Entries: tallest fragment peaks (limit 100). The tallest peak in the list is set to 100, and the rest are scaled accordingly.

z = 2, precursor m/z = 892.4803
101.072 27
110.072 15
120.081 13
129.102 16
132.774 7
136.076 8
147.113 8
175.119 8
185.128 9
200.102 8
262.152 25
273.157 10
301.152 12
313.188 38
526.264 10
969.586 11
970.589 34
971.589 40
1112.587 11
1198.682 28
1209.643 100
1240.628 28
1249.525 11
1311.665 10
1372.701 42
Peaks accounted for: 175.119 is y1 | 1112.587 is y8 | 1209.643 is y9 | 1372.701 is y10 | 185.128 is b2 | 313.188 is b3 | 200.102 is internal-AQ | 101.072 is immonium Q | 136.076 is immonium Y
Candidates:
#1 IAQVYPQALYYWLR 90%
Formula: C88H126N20O20 | Mass error: +0.2 ppm | Observed mass: 1782.946 Da | Order not shown by the fragments: I1-A2, Q7-L13

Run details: Digestion protease: trypsin. The spectra were recorded on Q Exactive.